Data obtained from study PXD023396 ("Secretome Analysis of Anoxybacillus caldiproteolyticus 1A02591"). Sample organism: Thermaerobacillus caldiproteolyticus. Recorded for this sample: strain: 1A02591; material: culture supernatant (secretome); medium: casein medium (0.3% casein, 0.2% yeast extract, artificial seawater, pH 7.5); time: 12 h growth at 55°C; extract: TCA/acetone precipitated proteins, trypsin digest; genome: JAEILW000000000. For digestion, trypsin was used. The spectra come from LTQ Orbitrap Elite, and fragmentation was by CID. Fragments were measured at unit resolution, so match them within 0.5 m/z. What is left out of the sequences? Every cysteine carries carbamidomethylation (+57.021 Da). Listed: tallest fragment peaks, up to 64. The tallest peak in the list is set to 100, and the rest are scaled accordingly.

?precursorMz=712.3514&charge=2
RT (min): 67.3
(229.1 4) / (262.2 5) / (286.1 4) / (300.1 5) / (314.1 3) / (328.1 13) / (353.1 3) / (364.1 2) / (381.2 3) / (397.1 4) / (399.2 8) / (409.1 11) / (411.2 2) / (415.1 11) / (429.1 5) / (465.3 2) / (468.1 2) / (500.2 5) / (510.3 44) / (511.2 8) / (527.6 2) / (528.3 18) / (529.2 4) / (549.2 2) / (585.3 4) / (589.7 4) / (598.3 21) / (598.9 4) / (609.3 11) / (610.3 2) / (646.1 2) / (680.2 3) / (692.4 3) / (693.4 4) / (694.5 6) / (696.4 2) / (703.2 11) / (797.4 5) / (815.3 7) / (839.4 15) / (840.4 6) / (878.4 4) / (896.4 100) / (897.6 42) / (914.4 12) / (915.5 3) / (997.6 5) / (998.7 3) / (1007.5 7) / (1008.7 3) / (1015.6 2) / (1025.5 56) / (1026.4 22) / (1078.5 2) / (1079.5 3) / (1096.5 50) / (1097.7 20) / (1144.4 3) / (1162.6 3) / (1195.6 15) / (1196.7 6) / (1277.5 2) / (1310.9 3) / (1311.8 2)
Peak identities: 262.2 (y2 +DK), 409.1 (y3 +F), 510.3 (y4 +T), 609.3 (y5 +V), 839.4 (y7 +ET), 896.4 (y8 +G), 1025.5 (y9 +E), 1096.5 (y10 +A), 1195.6 (y11 +V), 598.3 (y11^2+), 229.1 (b2 +ID), 328.1 (b3 +V), 399.2 (b4 +A), 528.3 (b5 +E), 585.3 (b6 +G), 815.3 (b8 +ET), 914.4 (b9 +V), 1015.6 (b10 +T), 1162.6 (b11 +F), 1277.5 (b12 +D), 692.4 (y6-18), 693.4 (y6-17), 878.4 (y8-18), 1007.5 (y9-18), 1078.5 (y10-18), 1079.5 (y10-17), 381.2 (b4-18), 696.4 (b7-18), 797.4 (b8-18), 1144.4 (b11-18), 300.1 (a3), 500.2 (a5), 703.2 (precursor-18^2+), 511.2 (y4 M+1), 529.2 (b5 M+1), 610.3 (y5 M+1), 840.4 (y7 M+1), 897.6 (y8 M+1), 915.5 (b9 M+1), 1026.4 (y9 M+1), 1097.7 (y10 M+1), 1196.7 (y11 M+1)
Best candidate: IDVAEGETVTFDK
Confidence in the match: 0.99
Next best: nothing close
Chemical formula: C62H98N14O24; Precursor mass error: +0.3 ppm; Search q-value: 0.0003; From protein: Large ribosomal subunit protein bL21 (rplU, A0A7V9Z419); Residues: 25-37; Neutral mass: 1422.688 Da; Stretches of unproven order: I1-D2, E7-T8